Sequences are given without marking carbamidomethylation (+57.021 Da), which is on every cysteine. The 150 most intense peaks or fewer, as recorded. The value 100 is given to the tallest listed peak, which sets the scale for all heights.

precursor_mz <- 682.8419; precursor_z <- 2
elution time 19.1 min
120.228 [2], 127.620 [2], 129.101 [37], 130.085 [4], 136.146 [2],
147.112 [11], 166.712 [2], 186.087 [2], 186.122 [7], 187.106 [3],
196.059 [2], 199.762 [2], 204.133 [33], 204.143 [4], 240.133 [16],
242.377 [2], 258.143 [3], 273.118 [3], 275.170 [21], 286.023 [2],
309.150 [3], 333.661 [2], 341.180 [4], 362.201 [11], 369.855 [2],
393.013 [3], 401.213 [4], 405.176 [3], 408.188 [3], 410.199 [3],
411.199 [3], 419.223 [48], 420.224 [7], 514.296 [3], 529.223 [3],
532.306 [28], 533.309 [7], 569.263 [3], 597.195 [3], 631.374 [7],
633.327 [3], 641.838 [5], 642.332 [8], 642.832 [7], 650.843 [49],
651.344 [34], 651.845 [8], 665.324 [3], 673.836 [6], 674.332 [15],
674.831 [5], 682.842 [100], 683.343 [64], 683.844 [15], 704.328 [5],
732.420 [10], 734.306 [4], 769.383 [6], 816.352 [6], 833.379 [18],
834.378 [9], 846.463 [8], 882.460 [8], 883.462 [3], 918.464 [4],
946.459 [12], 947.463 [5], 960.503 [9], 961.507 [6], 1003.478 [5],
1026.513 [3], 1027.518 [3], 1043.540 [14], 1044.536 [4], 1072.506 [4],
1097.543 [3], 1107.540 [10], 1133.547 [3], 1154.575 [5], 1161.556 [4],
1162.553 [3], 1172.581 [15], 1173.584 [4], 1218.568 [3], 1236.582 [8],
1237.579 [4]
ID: KEM[Oxidation]NNTVIGSAGK
Reliability: confident, 99%
Lower-ranked matches: none
Modifications: oxidation on M3 | Theoretical neutral mass: 1363.6766 Da | Error: -5.4 ppm | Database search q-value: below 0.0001 | Source protein: Heavy metal efflux pump, CzcA family (Fjoh_4462, A5FBE9) | Residues: 435-447 | Protein's organism: Flavobacterium johnsoniae | Neutral mass: 1363.669 Da
Fragment matches:
* 129.101 = y(1)-H2O
* 130.085 = y(1)-NH3
* 147.112 = y(1)
* 186.122 = y(2)-H2O
* 187.106 = y(2)-NH3
* 204.133 = y(2)
* 240.133 = b(2)-H2O
* 258.143 = b(2)
* 273.118 = internal GSAG
* 275.170 = y(3)
* 341.180 = b(3)-CH4SO
* 362.201 = y(4)
* 401.213 = y(5)-H2O
* 405.176 = b(3)
* 408.188 = b(7)-H2O^2
* 419.223 = y(5)
* 420.224 = y(5)+i
* 514.296 = y(6)-H2O
* 532.306 = y(6)
* 533.309 = y(6)+i
* 569.263 = b(5)-CH4SO
* 631.374 = y(7)
* 650.843 = parent-CH4SO^2
* 651.344 = parent-CH4SO^2+i
* 651.845 = parent-CH4SO^2+2i
* 673.836 = parent-H2O^2
* 674.332 = parent-NH3^2
* 674.831 = parent-NH3^2+i
* 682.842 = parent^2
* 683.343 = parent^2+i
* 683.844 = parent^2+2i
* 732.420 = y(8)
* 734.306 = b(6)
* 769.383 = b(7)-CH4SO
* 816.352 = b(7)-NH3
* 833.379 = b(7)
* 834.378 = b(7)+i
* 846.463 = y(9)
* 882.460 = b(8)-CH4SO
* 883.462 = b(8)-CH4SO+i
* 918.464 = a(8)
* 946.459 = b(8)
* 947.463 = b(8)+i
* 960.503 = y(10)
* 961.507 = y(10)+i
* 1003.478 = b(9)
* 1026.513 = b(10)-CH4SO
* 1027.518 = b(10)-CH4SO+i
* 1043.540 = y(11)-CH4SO
* 1044.536 = y(11)-CH4SO+i
* 1072.506 = b(10)-H2O
* 1107.540 = y(11)
* 1133.547 = a(11)
* 1154.575 = b(12)-CH4SO
* 1161.556 = b(11)
* 1162.553 = b(11)+i
* 1172.581 = y(12)-CH4SO
* 1173.584 = y(12)-CH4SO+i
* 1218.568 = b(12)
* 1236.582 = y(12)
* 1237.579 = y(12)+i

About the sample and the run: The sample derives from Flavobacterium johnsoniae UW101. Sample details: strain: UW101; material: soluble fraction; extract: SDS-PAGE gel bands, trypsin digest. Enzyme used for proteolysis: trypsin. For these measurements the instrument was Orbitrap Fusion Lumos.